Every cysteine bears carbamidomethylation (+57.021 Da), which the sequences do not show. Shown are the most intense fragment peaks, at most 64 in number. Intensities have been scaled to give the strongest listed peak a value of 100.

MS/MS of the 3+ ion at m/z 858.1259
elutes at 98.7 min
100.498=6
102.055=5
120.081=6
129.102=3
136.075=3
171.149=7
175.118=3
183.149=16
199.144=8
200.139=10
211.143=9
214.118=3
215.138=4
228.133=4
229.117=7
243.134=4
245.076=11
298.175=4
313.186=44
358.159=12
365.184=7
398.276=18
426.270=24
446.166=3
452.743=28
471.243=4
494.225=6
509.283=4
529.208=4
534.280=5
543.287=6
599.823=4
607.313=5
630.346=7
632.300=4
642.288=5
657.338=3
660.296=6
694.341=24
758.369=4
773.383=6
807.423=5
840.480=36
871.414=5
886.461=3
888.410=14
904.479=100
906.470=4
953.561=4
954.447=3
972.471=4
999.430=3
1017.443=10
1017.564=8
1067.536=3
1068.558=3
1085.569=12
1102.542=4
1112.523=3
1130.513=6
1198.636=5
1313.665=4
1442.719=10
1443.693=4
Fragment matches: 365.184 = y3 | 494.225 = y4 | 607.313 = y5 | 694.341 = y6 | 807.423 = y7 | 904.479 = y8 | 452.743 = y8(2+) | 1017.564 = y9 | 509.283 = y9(2+) | 630.346 = y11(2+) | 199.144 = b2 | 313.186 = b3 | 426.270 = b4 | 972.471 = b9 | 1085.569 = b10 | 1198.636 = b11 | 1313.665 = b12 | 1442.719 = b13 | 129.102 = y1-H2O | 200.139 = y2-H2O | 840.480 = y8-CH4SO | 886.461 = y8-H2O | 953.561 = y9-CH4SO | 171.149 = a2 | 398.276 = a4 | 183.149 = IP-CO internal | 211.143 = IP internal | 214.118 = VN internal | 215.138 = TI internal | 228.133 = NI internal | 229.117 = LD internal | 243.134 = EL internal | 245.076 = DE internal | 298.175 = PIS internal | 358.159 = LDE internal | 446.166 = PNSM[Oxidation] internal | 471.243 = ILDE internal | 660.296 = PNSM[Oxidation]TI internal | 102.055 = immonium E
Possible identities:
* VVNIPNSM[Oxidation]TILDELLPISIEM[Oxidation]AK	99%
Modified residues: oxidation on M8 and oxidation on M21; Elemental formula: C113H194N26O37S2; Calculated mass: 2571.3540 Da; Explained intensity: 80%; Bond coverage: 15 of 22; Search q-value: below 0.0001; Species: Marchantia polymorpha; Precursor neutral mass: 2571.356 Da

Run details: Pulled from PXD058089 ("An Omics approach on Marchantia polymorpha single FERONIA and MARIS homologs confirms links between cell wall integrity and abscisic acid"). Sample: Marchantia polymorpha. Sample details: run type: fraction series; material: thallus with rhizoids; pooled conditions: Tak-1, Tak-2, Mpfer-1, Mpmri-1; extract: strong cation exchange fractionation; fraction: SCX fraction 8. Protease for the digest: trypsin. Mass spectrometer Q Exactive Plus, fragmentation HCD.